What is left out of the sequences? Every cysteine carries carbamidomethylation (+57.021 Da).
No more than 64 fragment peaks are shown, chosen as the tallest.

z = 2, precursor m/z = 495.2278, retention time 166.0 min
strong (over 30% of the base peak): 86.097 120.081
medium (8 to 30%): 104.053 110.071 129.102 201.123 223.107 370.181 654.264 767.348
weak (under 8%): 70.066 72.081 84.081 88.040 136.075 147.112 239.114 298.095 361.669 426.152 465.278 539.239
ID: DLCHQLFG
Certainty: good, 85%
Also possible: another sequence or form - speculative, 15%
Matched intensity: 76%
Bonds covered: 2 of 7
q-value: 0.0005
Measured neutral mass: 988.441 Da
Ions assigned: 86.097: immonium L/I, 88.040: a(1), 110.071: immonium H, 120.081: immonium F, 201.123: a(2), 223.107: y(2), 298.095: internal-CH, 426.152: internal-CHQ, 539.239: internal-LCHQ, 654.264: b(5), 767.348: b(6)

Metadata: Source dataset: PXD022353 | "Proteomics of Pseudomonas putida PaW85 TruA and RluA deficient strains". The sample was obtained from Pseudomonas putida KT2440. Experimental condition: strain: PaW85 (KT2440 isogenic); material: whole cells; genotype: wild type; medium: M9 glucose + casamino acids; time: mid-log phase. Digestion protease: trypsin. Instrument: LTQ Orbitrap XL.